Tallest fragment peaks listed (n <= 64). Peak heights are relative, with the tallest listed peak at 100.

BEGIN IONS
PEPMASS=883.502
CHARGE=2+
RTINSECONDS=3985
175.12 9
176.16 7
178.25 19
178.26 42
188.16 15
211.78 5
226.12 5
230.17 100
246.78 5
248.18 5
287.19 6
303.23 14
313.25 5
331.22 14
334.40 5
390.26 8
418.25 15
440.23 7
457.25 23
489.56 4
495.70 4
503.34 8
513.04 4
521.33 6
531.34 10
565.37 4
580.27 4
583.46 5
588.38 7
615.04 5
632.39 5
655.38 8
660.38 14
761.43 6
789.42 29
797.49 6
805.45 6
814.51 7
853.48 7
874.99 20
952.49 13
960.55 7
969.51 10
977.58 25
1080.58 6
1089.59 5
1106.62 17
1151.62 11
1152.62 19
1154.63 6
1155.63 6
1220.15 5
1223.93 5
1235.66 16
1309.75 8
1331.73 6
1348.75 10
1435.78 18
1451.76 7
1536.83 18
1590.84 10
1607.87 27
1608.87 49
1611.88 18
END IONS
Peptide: [+229.1629]-TSLEEYK[+229.1629]PQGR [99%]
PTMs: a TMT 6/10/11-plex tag on the N-terminus and a TMT 6/10/11-plex tag on K7
Formula: C72[13C]8H130N18[15N]2O24
Cleavages seen: 8 of 10
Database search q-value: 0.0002
Species: Desulfitobacterium hafniense
Order not fixed by the main ion series: P8-G10
Labelled peaks: 175.12 y1+, 457.25 y4+, 814.51 y5+, 977.58 y6+, 1106.62 y7+, 1235.66 y8+, 1348.75 y9+, 1435.78 y10+, 331.22 b1+, 418.25 b2+, 531.34 b3+, 660.38 b4+, 789.42 b5+, 952.49 b6+, 1309.75 b7+, 655.38 b7++, 440.23 y4-NH3+, 797.49 y5-NH3+, 960.55 y6-NH3+, 1089.59 y7-NH3+, 1331.73 y9-NH3+, 303.23 a1+, 390.26 a2+, 503.34 a3+, 632.39 a4+, 761.43 a5+, 874.99 parent-NH3++, 230.17 tag ion

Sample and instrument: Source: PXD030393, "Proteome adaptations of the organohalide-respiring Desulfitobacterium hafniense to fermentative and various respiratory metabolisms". Biological source: Desulfitobacterium hafniense DCB-2. The sample: strain: DCB-2; material: cells; extract: OFF-Gel peptide fraction; fraction: 07. Protein digestion was performed with trypsin. Acquired on Orbitrap Fusion Lumos with HCD.